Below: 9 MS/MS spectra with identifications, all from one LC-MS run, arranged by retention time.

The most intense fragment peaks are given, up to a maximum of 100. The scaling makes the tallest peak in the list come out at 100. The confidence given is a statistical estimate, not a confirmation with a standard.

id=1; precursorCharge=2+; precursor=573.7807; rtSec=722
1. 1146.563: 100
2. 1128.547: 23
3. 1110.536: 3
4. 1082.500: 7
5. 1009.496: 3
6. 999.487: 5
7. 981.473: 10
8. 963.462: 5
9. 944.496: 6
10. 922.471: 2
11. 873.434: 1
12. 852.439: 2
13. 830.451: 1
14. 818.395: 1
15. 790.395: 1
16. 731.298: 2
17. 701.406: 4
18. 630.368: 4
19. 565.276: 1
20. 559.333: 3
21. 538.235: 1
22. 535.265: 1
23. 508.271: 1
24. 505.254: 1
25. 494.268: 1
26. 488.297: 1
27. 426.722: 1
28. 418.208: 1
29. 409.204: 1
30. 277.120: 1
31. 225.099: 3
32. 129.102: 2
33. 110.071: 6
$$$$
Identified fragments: parent 1146.563; b8 981.473; imm(H) 110.071; b8-H2O 963.462; y8 1009.496; b2 225.099; y7 922.471; b7 852.439; y8^2+ 505.254; b7-NH3^2+ 418.208; parent-NH3^2+ 565.276; b7^2+ 426.722; y2-H2O 277.120
Top candidate: HSNKKEQEF (confidence 0.99)
Theoretical neutral mass: 1145.5465 Da; Explained intensity: 66%; From protein: Thyroid hormone receptor-associated protein 3 (THRAP3, Q9Y2W1)

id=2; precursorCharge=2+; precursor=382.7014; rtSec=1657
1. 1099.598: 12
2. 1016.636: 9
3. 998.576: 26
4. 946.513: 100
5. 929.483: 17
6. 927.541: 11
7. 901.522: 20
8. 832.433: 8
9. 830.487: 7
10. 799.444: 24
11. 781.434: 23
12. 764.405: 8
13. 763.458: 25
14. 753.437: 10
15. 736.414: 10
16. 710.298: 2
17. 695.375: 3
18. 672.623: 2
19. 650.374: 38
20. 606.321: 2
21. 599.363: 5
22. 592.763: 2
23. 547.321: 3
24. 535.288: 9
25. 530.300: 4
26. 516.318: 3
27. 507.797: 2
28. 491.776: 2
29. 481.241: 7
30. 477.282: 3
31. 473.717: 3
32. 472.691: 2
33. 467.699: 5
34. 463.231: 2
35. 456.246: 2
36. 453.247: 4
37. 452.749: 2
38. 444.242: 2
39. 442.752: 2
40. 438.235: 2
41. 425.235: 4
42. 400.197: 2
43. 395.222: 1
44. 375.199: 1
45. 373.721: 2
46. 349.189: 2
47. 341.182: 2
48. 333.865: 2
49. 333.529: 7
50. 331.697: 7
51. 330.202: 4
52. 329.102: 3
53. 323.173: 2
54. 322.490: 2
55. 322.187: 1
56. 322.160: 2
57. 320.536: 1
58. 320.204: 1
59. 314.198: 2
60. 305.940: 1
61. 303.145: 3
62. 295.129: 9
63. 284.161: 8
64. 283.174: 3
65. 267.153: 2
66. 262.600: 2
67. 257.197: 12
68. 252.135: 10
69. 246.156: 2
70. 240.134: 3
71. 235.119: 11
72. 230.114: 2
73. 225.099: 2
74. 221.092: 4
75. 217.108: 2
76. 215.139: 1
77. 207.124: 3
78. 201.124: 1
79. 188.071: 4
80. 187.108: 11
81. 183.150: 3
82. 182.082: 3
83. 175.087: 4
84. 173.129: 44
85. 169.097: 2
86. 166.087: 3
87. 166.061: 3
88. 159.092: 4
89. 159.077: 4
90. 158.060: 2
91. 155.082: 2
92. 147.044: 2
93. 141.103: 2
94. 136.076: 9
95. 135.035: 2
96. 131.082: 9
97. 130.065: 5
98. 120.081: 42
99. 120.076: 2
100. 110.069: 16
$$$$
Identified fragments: y2 187.108; a2 131.082; y6 535.288; y3 284.161; b6 481.241; a6 453.247; b2 159.077; y4 341.182; y5 438.235; b6-H2O 463.231; y2-H2O 169.097; y7 606.321; y4-H2O 323.173; b3 230.114
Top candidate: SAAPPGPPA (confidence 0.90)
Theoretical neutral mass: 763.3865 Da; Explained intensity: 9%; From protein: Ataxin-2-like protein (ATXN2L, Q8WWM7)

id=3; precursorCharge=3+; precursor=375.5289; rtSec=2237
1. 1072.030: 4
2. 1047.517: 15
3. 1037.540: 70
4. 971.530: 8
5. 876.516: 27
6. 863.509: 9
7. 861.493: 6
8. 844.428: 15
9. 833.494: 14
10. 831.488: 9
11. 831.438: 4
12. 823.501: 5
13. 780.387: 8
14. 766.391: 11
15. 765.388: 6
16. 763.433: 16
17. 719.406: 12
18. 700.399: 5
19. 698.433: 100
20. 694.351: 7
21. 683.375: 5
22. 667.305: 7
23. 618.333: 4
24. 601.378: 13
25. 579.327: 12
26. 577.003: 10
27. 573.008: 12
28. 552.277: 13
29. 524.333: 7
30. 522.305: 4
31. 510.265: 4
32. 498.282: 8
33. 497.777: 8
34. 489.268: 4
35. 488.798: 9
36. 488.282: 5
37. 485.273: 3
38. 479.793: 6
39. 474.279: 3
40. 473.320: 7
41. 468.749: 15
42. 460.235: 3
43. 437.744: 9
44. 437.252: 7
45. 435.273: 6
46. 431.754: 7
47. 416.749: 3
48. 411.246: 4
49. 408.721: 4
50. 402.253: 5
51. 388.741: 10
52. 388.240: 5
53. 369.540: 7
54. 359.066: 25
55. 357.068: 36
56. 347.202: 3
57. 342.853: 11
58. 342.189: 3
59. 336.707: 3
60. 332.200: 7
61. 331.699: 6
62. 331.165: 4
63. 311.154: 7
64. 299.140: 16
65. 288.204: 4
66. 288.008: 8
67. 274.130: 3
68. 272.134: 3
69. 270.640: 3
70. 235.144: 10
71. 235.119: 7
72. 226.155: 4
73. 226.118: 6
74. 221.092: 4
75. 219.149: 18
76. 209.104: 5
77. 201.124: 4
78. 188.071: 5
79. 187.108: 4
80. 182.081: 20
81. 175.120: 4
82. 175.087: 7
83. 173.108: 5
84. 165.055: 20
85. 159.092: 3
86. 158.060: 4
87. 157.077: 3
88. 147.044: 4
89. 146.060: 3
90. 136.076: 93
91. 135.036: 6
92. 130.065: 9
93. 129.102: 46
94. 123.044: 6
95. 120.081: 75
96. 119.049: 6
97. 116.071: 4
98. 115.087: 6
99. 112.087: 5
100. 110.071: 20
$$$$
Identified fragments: imm(Y) 136.076; y8 1037.540; y1 182.081; b7 844.428; y7^2+ 468.749; y4 552.277; y6 780.387; y5 667.305; y3 437.252; imm(R-NH3) 112.087; y8-H2O^2+ 510.265; y7-NH3^2+ 460.235
Top candidate: STRLDDRVY (confidence 0.99)
Theoretical neutral mass: 1123.5622 Da; Explained intensity: 23%; From protein: Protein transport protein Sec24B (SEC24B, O95487)
Another precursor seems to contribute: KTKADGSFRL [z=3] - y2 288.204; y3 435.273; y4 522.305; y5 579.327; y6 694.351; y7 765.388

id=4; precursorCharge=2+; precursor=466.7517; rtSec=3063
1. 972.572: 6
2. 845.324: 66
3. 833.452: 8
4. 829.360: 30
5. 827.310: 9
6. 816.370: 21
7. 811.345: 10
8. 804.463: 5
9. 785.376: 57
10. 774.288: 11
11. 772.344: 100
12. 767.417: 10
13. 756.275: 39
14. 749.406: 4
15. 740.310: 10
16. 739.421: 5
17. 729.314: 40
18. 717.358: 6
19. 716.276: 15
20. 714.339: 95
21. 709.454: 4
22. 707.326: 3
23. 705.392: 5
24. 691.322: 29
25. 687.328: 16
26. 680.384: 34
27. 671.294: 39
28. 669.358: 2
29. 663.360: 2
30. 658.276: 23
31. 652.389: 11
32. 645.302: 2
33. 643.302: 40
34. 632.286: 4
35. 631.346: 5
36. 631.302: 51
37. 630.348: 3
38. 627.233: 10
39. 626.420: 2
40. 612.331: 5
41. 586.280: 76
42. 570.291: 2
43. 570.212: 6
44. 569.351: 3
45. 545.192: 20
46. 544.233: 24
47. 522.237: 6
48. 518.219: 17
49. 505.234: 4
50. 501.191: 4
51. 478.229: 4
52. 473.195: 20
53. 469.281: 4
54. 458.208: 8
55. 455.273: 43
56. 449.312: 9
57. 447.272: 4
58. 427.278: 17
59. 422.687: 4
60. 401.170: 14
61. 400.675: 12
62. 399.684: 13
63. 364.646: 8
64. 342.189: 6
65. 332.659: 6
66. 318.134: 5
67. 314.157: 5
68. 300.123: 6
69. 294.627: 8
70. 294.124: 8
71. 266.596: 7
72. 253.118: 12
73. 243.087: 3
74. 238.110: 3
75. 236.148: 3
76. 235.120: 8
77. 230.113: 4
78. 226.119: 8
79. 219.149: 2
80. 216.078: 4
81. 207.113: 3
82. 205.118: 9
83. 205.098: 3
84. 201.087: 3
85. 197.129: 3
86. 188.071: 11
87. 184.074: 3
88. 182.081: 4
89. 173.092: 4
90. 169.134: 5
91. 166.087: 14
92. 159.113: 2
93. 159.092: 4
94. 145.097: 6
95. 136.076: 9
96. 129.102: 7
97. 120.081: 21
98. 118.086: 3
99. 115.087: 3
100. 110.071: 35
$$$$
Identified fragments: b4 455.273; b6 680.384; imm(F) 120.081; a4 427.278; y1 166.087; y2 253.118; a6 652.389; b7 767.417; b3 342.189; a7 739.421; b7-H2O 749.406; y4 478.229; b6-NH3 663.360
Top candidate: RANLPQSF (confidence 0.90)
Theoretical neutral mass: 931.4876 Da; Explained intensity: 13%; From protein: Filamin-A (FLNA, P21333)

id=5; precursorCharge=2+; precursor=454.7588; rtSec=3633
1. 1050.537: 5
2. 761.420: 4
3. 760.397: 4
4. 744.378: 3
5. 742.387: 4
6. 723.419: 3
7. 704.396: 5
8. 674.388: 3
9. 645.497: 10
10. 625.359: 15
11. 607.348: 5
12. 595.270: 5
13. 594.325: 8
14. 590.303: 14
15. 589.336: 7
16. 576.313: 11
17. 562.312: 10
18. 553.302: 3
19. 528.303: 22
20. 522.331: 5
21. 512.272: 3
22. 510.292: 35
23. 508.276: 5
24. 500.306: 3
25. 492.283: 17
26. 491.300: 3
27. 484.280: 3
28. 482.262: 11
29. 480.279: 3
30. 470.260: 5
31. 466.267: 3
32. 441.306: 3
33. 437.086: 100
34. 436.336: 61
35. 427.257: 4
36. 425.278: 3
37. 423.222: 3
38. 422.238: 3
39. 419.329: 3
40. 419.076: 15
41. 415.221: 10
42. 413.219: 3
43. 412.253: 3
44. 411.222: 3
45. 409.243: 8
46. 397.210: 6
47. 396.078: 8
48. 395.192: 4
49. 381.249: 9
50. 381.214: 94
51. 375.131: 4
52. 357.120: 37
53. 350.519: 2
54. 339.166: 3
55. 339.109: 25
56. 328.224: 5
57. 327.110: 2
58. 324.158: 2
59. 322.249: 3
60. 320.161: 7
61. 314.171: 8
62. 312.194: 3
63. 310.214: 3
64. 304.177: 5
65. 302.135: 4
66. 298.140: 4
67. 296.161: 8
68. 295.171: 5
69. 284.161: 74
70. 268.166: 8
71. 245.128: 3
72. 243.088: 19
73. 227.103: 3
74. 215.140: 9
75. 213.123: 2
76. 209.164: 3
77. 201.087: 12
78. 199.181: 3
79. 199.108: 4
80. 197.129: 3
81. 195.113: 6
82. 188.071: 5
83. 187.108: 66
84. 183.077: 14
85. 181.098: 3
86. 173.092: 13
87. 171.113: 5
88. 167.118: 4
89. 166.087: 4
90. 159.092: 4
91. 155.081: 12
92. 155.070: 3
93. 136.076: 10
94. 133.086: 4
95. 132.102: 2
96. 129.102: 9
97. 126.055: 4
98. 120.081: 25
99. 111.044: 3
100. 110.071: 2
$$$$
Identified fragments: y4 381.214; y3 284.161; y2 187.108; b5-H2O 510.292; b5 528.303; b6 625.359; b2-H2O 183.077; a2 173.092; b2 201.087; y5 482.262; b3 314.171; b3-H2O 296.161; b4-H2O 409.243; b6-H2O 607.348; b7-H2O 704.396; internal-IIT 328.224; b4 427.257; internal-ITP 312.194; internal-IITP 425.278; internal-IIT-H2O 310.214; a5 500.306
Top candidate: EAIITPPPA (confidence 0.99)
Theoretical neutral mass: 907.5015 Da; Explained intensity: 39%; From protein: Core histone macro-H2A.1 (MACROH2A1, O75367)

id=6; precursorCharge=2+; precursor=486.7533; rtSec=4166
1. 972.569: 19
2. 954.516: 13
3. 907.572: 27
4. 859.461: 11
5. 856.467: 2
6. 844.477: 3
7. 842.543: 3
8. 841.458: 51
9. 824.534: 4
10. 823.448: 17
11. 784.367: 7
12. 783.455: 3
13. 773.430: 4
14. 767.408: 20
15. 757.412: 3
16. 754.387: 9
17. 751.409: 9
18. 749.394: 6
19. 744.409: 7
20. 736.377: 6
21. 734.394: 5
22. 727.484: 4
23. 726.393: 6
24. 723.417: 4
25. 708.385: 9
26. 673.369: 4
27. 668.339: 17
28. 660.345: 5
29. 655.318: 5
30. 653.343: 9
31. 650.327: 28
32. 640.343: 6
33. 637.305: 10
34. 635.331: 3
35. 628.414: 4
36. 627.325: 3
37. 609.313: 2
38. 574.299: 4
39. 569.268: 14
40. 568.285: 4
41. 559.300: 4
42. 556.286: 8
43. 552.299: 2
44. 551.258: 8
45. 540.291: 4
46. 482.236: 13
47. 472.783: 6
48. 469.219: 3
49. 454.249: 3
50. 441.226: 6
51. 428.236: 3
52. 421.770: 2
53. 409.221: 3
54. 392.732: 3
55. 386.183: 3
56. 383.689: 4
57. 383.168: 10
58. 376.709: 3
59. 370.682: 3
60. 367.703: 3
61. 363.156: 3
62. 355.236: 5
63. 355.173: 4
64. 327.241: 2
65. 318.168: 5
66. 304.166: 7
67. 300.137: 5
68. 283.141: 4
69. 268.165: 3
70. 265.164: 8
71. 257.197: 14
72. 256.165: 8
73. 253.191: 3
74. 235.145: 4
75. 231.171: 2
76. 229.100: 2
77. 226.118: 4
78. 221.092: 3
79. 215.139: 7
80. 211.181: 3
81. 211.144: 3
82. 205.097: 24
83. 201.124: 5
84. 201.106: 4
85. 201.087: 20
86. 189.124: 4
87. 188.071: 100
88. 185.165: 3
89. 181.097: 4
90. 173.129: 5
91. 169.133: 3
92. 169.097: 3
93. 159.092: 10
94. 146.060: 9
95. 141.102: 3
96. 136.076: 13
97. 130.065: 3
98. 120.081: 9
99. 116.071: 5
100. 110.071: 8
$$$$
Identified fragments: y8 841.458; y8-H2O 823.448; imm(F) 120.081; y5-H2O 556.286; imm(H) 110.071; y7 744.409; y7-H2O 726.393; b3 300.137; b7-H2O^2+ 383.689; y2 189.124; a2 201.106; y5 574.299; y6 673.369; y4-H2O 409.221; b2 229.100
Top candidate: MPAVFHTVA (confidence 0.99)
Theoretical neutral mass: 971.4899 Da; Explained intensity: 17%; From protein: RB1-inducible coiled-coil protein 1 (RB1CC1, Q8TDY2)

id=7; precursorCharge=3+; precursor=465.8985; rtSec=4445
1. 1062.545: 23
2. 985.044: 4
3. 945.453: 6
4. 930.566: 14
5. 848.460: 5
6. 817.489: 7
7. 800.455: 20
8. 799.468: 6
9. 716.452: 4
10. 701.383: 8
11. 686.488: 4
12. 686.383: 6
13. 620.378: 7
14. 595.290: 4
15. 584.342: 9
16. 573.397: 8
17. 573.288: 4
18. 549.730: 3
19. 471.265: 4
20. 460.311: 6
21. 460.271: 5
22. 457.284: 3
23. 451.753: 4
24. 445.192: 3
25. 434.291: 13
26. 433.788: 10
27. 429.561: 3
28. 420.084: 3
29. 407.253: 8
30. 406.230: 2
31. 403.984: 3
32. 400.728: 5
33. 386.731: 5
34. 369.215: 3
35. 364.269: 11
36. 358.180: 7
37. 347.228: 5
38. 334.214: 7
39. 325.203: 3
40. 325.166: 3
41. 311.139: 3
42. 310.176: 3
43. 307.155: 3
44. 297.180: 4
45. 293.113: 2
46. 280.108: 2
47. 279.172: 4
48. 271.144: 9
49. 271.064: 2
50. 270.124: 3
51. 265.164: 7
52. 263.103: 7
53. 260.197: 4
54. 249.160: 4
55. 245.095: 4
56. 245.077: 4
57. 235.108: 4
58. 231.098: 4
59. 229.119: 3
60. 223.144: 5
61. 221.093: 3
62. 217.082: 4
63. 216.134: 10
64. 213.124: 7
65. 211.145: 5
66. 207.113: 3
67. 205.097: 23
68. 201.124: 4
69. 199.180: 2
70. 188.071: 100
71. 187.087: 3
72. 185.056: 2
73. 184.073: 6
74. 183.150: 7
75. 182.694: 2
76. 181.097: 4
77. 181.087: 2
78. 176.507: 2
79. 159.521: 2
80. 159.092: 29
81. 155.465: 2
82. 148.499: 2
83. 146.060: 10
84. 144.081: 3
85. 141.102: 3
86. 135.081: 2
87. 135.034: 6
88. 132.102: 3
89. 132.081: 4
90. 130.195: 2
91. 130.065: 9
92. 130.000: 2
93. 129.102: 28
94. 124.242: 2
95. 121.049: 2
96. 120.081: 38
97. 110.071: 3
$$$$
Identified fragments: imm(F) 120.081; imm(W) 159.092; y1 205.097; b9 1062.545; b7 800.455; b6 701.383; b7^2+ 400.728; b2-NH3 211.145; internal-SEEV 445.192; y1-H2O 187.087
Top candidate: KVKSEEVFDEW (confidence 0.90)
Theoretical neutral mass: 1394.6718 Da; Explained intensity: 23%; From protein: Oxysterol-binding protein-related protein 3 (OSBPL3, Q9H4L5)

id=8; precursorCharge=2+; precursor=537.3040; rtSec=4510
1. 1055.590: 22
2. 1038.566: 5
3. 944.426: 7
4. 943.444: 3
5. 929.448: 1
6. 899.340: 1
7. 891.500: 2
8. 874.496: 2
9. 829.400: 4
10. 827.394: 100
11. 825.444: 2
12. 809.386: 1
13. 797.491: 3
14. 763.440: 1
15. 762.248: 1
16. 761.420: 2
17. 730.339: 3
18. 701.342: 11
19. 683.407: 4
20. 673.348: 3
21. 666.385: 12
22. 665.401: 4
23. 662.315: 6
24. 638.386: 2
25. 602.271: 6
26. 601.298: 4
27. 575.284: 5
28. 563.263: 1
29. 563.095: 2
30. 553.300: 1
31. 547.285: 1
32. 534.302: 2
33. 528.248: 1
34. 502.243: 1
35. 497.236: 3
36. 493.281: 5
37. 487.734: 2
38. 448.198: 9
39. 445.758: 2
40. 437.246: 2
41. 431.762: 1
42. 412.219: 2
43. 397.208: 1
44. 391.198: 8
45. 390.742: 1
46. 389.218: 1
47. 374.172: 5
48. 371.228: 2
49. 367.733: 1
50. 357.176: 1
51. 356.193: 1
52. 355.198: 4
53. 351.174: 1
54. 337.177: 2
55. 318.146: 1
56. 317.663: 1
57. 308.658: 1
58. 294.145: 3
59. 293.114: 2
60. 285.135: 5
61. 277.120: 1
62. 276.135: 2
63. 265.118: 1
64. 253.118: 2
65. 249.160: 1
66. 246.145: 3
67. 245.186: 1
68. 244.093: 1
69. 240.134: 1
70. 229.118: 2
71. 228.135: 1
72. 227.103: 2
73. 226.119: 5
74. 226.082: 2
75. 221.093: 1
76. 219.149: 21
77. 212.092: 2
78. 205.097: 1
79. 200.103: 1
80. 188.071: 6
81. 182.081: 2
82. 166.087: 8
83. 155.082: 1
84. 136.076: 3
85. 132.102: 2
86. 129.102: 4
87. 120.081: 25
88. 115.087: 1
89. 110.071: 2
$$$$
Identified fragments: imm(F) 120.081; b6-NH3 666.385; y3 391.198; y1 166.087; y3-NH3 374.172; b6-H2O 665.401; b6 683.407; y2 294.145; b8-H2O^2+ 445.758; internal-IKE 371.228; y7 874.496; y2-H2O 276.135; y6 761.420; b8-NH3 891.500; b5-NH3 553.300; b7-NH3 763.440; b2 200.103; y2-NH3 277.120
Top candidate: QAIKELPQF (confidence 0.99)
Theoretical neutral mass: 1072.5917 Da; Explained intensity: 21%; From protein: Apoptosis inhibitor 5 (API5, Q9BZZ5)

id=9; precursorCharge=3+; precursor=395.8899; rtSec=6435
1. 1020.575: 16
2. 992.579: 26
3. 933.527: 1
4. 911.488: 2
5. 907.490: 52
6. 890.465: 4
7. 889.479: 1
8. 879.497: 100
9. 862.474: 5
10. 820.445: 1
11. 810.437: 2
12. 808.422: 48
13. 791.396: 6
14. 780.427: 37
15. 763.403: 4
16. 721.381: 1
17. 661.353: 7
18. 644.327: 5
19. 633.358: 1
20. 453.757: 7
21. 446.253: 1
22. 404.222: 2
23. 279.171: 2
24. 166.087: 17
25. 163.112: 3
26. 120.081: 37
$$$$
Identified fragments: a8 879.497; b8 907.490; b7 808.422; imm(F) 120.081; a7 780.427; a9 992.579; y1 166.087; b9 1020.575; b6 661.353; b7-NH3 791.396; b6-NH3 644.327; b8-NH3 890.465; y2 279.171; a6 633.358; b8-H2O 889.479
Top candidate: RSRGFGFVLF (confidence 0.90)
Theoretical neutral mass: 1184.6455 Da; Explained intensity: 92%

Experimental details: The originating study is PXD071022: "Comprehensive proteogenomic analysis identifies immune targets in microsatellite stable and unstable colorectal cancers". The origin of the sample is Homo sapiens. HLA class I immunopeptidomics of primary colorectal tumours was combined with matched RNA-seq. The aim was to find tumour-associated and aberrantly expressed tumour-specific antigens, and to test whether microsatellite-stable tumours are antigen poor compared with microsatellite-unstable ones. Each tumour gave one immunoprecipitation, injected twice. The sample: material: primary tumor tissue (colon); clinical group: colorectal adenocarcinoma; extract: HLA class I peptides (W6/32 immunoprecipitation). The experiment did not involve protease digestion of the sample. The instrument used was Orbitrap Ascend.